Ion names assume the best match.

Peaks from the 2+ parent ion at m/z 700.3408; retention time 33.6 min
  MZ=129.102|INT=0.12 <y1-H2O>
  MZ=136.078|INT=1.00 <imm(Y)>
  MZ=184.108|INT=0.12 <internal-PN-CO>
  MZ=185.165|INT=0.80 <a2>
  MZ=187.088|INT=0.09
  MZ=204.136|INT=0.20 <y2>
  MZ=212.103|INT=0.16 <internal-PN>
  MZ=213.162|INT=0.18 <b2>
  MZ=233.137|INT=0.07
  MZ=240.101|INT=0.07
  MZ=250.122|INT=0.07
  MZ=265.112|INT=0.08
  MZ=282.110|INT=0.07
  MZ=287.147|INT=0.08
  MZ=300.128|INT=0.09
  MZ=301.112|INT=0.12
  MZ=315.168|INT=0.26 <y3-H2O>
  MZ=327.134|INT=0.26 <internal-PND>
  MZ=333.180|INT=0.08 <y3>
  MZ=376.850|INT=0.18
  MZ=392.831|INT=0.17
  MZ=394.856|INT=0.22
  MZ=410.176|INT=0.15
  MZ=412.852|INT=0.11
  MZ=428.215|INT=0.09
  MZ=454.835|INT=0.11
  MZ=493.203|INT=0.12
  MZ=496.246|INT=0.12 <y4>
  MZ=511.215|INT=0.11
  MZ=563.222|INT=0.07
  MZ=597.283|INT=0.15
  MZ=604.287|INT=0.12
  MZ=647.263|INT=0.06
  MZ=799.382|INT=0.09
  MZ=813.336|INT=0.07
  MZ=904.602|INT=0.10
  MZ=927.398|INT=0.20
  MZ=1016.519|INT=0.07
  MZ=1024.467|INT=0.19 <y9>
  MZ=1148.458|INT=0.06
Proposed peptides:
1. VLYPNDTTYEGK: 99%
Modifications: none; Mass error: +0.2 ppm; Cleavages seen: 5 of 11; Neutral mass: 1398.667 Da; Residues the ladder does not order: V1-L2, P4-T8, G11-K12

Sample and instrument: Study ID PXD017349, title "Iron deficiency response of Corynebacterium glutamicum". The sample was obtained from Corynebacterium glutamicum ATCC 13032. Conditions of this sample: strain: ATCC 13032; genotype: wild type; material: cells; medium: glucose minimal medium; time: late exponential phase; treatment: regular iron; dose: 36 µM iron. Protein digestion was performed with trypsin. MS/MS acquired on TripleTOF 6600.